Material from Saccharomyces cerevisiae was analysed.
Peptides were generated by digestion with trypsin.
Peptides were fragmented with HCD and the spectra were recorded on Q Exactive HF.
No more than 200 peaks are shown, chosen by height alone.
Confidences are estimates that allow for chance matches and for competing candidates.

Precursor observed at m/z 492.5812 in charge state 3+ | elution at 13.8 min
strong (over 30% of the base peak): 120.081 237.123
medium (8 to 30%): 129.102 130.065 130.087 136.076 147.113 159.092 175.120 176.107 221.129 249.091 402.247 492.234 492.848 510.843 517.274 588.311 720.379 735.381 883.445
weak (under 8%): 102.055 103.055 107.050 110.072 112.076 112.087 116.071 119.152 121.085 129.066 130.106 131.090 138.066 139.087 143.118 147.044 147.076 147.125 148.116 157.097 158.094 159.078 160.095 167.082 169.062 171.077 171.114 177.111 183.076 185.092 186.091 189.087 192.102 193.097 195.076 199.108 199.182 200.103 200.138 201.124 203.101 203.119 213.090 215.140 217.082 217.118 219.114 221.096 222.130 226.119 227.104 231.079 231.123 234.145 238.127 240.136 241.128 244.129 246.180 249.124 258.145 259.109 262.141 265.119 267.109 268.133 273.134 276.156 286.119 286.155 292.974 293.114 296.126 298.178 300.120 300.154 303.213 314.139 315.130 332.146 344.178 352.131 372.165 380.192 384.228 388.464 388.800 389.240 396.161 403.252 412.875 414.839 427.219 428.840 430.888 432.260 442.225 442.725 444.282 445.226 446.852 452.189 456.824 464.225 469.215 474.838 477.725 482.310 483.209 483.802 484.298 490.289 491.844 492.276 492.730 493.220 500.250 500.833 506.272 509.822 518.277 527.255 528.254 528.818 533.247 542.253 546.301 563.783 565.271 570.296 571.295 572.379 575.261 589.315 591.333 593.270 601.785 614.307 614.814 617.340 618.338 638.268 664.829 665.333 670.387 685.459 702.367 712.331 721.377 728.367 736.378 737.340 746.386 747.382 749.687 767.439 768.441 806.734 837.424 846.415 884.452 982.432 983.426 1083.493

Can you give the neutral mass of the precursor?
The expression (m/z − 1.00728) × 3 evaluates to 1474.722 Da.

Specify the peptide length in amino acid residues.
It has 12 residues.

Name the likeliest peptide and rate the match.
1) FTTDKHEANWVK 0.99

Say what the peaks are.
[(102.055, "imm(E)"), (110.072, "imm(H)"), (120.081, "imm(F)"), (121.085, "imm(F) isotope"), (129.102, "y1-H2O"), (130.087, "y1-NH3"), (130.106, "y1-H2O isotope"), (131.090, "y1-NH3 isotope"), (147.113, "y1"), (148.116, "y1 isotope"), (159.092, "imm(W)"), (160.095, "imm(W) isotope"), (221.129, "a2"), (222.130, "a2 isotope"), (246.180, "y2"), (249.124, "b2"), (315.130, "int EAN"), (372.165, "int ANW"), (432.260, "y3"), (442.225, "y7++"), (442.725, "y7++ isotope"), (452.189, "int HEAN"), (506.272, "y8++"), (546.301, "y4"), (563.783, "y9++"), (614.307, "y10++"), (614.814, "y10++ isotope"), (617.340, "y5"), (618.338, "y5 isotope"), (664.829, "y11++"), (665.333, "y11++ isotope"), (712.331, "b6-H2O"), (728.367, "y6-H2O"), (746.386, "y6"), (883.445, "y7"), (884.452, "y7 isotope")]

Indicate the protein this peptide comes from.
Large subunit GTPase 1 (LSG1, P53145), residues 53 to 64.